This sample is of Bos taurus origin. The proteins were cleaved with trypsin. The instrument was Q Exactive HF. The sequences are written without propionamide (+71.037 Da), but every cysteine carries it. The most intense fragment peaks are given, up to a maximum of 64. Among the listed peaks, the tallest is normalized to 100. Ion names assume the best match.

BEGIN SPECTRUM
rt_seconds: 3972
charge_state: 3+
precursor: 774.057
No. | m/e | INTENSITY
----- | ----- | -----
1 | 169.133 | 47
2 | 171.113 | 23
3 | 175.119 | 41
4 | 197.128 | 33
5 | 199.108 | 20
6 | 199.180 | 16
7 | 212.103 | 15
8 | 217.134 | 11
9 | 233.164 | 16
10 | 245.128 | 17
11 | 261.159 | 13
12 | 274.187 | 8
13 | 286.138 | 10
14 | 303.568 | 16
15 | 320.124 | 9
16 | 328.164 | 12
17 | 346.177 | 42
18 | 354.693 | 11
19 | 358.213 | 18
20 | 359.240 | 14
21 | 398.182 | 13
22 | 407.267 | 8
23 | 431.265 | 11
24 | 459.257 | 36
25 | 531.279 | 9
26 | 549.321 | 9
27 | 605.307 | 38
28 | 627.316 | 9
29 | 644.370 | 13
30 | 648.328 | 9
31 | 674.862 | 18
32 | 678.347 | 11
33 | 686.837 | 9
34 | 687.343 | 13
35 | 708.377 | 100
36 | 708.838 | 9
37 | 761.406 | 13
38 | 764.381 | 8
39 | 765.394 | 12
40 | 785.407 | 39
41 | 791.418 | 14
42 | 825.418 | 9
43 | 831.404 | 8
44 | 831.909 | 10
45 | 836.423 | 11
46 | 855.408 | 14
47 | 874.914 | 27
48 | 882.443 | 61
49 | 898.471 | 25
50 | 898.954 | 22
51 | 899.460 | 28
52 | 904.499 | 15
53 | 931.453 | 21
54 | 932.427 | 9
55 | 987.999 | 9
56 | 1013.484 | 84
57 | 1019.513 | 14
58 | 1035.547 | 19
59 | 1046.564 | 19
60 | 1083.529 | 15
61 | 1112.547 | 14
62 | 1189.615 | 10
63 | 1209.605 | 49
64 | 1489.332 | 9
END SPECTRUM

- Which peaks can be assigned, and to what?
  y6	708.377
b3	346.177
y1	175.119
b4	459.257
y16-CH4SO²⁺	899.460
y15²⁺	874.914
a2	171.113
y16²⁺	931.453
b2	199.108
internal-PFL	358.213
y8-CH4SO	904.499
y9	1083.529
y7	855.408
y3	359.240
y7-CH4SO	791.418
b3-H2O	328.164
y6²⁺	354.693
a4	431.265
y14²⁺ iso1	831.909
y17²⁺	987.999
y11²⁺	708.838
y10²⁺	627.316
y14²⁺	831.404

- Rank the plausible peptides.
  TPFLLSGTSYK[Acetyl]DLM[Oxidation]PHDLAR
Confidence: 0.90
Runners-up: none in contention

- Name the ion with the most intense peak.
  mz=708.377; ion=y6; description=the last 6 residues (PHDLAR), charge 1+

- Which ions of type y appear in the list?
  y1, y3, y6, y7, y9, y10, y11, y14, y15, y16 and y17.